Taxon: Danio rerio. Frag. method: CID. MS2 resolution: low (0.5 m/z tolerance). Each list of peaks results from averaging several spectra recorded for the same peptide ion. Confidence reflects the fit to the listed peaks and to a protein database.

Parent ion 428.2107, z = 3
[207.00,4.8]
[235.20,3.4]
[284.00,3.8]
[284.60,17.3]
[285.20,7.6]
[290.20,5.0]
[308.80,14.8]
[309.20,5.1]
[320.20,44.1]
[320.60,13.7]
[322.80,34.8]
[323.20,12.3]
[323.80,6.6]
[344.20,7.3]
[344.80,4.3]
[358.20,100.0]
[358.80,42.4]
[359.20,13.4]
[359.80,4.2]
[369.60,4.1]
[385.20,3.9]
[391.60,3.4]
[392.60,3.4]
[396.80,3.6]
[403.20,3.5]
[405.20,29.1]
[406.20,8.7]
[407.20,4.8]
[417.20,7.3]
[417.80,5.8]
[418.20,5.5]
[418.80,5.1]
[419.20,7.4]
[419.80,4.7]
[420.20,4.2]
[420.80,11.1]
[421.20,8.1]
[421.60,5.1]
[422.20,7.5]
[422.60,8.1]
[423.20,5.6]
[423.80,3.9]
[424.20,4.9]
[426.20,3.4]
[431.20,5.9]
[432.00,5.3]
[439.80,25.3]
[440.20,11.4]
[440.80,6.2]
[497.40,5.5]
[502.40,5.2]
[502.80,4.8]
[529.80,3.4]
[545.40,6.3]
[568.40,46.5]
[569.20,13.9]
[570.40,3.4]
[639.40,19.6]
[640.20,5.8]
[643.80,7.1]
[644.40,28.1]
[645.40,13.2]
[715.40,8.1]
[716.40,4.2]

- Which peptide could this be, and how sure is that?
  1. ARPYGVAYDDR (99%)

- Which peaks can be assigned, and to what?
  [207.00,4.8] [?]
[235.20,3.4] [?]
[284.00,3.8] [?]
[284.60,17.3] [y4++]
[285.20,7.6] [?]
[290.20,5.0] [y2+]
[308.80,14.8] [?]
[309.20,5.1] [?]
[320.20,44.1] [y5++]
[320.60,13.7] [?]
[322.80,34.8] [b6++]
[323.20,12.3] [?]
[323.80,6.6] [?]
[344.20,7.3] [?]
[344.80,4.3] [?]
[358.20,100.0] [b7++]
[358.80,42.4] [?]
[359.20,13.4] [?]
[359.80,4.2] [?]
[369.60,4.1] [?]
[385.20,3.9] [?]
[391.60,3.4] [?]
[392.60,3.4] [?]
[396.80,3.6] [?]
[403.20,3.5] [?]
[405.20,29.1] [y3+]
[406.20,8.7] [y3+ isotope]
[407.20,4.8] [?]
[417.20,7.3] [?]
[417.80,5.8] [?]
[418.20,5.5] [?]
[418.80,5.1] [?]
[419.20,7.4] [?]
[419.80,4.7] [?]
[420.20,4.2] [?]
[420.80,11.1] [?]
[421.20,8.1] [?]
[421.60,5.1] [?]
[422.20,7.5] [?]
[422.60,8.1] [precursor-H2O+++]
[423.20,5.6] [?]
[423.80,3.9] [?]
[424.20,4.9] [?]
[426.20,3.4] [?]
[431.20,5.9] [?]
[432.00,5.3] [?]
[439.80,25.3] [b8++]
[440.20,11.4] [?]
[440.80,6.2] [?]
[497.40,5.5] [?]
[502.40,5.2] [?]
[502.80,4.8] [?]
[529.80,3.4] [?]
[545.40,6.3] [b5+]
[568.40,46.5] [y4+]
[569.20,13.9] [?]
[570.40,3.4] [?]
[639.40,19.6] [y5+]
[640.20,5.8] [?]
[643.80,7.1] [?]
[644.40,28.1] [b6+]
[645.40,13.2] [b6+ isotope]
[715.40,8.1] [b7+]
[716.40,4.2] [b7+ isotope]

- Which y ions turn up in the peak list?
  y2, y3, y4 and y5.

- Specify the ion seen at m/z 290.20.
  m/z 290.20 corresponds to y2+, i.e. the last 2 residues (DR), charge 1+.